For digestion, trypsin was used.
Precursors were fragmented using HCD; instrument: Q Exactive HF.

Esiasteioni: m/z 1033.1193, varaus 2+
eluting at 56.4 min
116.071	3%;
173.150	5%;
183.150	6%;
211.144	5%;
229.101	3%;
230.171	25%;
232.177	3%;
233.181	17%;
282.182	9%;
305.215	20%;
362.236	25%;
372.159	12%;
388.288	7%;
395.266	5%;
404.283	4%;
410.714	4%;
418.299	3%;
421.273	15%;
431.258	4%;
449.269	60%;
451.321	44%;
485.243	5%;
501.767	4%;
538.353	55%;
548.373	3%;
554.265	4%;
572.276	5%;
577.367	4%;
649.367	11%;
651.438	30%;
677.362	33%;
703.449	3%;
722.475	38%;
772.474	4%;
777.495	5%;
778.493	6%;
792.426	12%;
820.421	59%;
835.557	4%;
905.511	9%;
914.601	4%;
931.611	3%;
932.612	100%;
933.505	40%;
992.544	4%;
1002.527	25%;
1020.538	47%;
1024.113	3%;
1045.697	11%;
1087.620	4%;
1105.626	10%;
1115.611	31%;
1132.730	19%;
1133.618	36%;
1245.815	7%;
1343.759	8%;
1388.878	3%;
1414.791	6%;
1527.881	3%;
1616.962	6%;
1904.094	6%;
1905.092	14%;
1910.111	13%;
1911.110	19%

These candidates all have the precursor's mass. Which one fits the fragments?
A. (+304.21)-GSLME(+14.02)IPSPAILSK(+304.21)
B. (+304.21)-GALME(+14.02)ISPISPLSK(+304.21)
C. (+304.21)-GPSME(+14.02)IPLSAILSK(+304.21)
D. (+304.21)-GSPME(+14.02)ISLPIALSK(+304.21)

Which one? D, (+304.21)-GSPME(+14.02)ISLPIALSK(+304.21). The b and y ion matches total 11 for A, 6 for B, 13 for C and 21 for D.

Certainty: 90%
Peak identities: int. LP-CO 183.150, int. LP 211.144, int. PM 229.101, int. PIA 282.182, tag ion 305.215, b1 362.236, int. PME(+14.02) 372.159, int. LPIA 395.266, a2 421.273, b2-H2O 431.258, b2 449.269, y1 451.321, int. PME(+14.02)I 485.243, y2 538.353, int. PME(+14.02)IS 572.276, a4 649.367, y3 651.438, b4 677.362, y4 722.475, a5 792.426, b5 820.421, y5 835.557, a6 905.511, y6-H2O 914.601, y6 932.612, b6 933.505, a7 992.544, b7-H2O 1002.527, b7 1020.538, p-H2O^2+ 1024.113, y7 1045.697, a8 1105.626, b8-H2O 1115.611, y8 1132.730, b8 1133.618, y9 1245.815, b10 1343.759, y10 1388.878, b11 1414.791, b12 1527.881, y12 1616.962